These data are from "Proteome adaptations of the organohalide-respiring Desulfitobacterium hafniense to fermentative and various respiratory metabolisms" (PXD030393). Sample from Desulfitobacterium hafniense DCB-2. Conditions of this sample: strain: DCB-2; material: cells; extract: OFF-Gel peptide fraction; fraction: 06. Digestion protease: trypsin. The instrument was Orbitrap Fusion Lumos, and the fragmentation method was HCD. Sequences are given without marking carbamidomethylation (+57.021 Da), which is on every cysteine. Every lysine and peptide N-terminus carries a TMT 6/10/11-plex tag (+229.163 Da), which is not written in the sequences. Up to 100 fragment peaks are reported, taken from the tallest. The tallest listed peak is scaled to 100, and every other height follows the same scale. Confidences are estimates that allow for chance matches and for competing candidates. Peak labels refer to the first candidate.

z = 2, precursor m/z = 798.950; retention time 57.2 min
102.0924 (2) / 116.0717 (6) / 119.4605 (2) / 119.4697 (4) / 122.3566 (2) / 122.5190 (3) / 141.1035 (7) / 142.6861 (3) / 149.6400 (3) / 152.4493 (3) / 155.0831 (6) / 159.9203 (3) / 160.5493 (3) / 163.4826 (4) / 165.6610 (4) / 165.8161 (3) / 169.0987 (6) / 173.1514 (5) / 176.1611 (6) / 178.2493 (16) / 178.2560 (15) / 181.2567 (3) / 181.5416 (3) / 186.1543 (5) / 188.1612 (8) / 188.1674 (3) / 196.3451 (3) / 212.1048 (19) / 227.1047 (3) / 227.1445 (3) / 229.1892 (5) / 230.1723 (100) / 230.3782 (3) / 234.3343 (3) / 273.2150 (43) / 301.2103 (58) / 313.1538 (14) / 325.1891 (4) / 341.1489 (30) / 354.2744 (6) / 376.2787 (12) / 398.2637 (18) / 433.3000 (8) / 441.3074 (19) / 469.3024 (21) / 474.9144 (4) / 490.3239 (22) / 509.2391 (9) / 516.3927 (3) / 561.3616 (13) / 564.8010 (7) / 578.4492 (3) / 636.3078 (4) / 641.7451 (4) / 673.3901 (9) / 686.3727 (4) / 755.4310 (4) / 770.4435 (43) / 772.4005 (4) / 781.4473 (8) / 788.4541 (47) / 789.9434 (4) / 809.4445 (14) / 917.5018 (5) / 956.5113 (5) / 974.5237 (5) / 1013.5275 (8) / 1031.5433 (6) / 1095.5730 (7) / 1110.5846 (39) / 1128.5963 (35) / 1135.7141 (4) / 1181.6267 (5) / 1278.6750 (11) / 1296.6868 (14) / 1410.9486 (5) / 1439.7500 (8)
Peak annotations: 141.1035 is internal-PA-CO, 155.0831 is internal-PG, 169.0987 is internal-PA, 212.1048 is internal-PGG, 230.1723 is tag ion, 273.2150 is a1, 301.2103 is b1, 341.1489 is internal-PGGE, 376.2787 is y1, 398.2637 is b2, 433.3000 is y2, 441.3074 is a3, 469.3024 is b3, 490.3239 is y3, 509.2391 is internal-PAPGGE, 561.3616 is y4, 564.8010 is y10++, 781.4473 is a7, 788.4541 is y6, 789.9434 is precursor-H2O++, 809.4445 is b7, 917.5018 is y7, 956.5113 is y8-H2O, 974.5237 is y8, 1013.5275 is y9-H2O, 1031.5433 is y9, 1110.5846 is y10-H2O, 1128.5963 is y10, 1181.6267 is y11-H2O, 1278.6750 is y12-H2O, 1296.6868 is y12
Candidates: {"APAPGGEP[+15.9949]NAGGK": "likely"}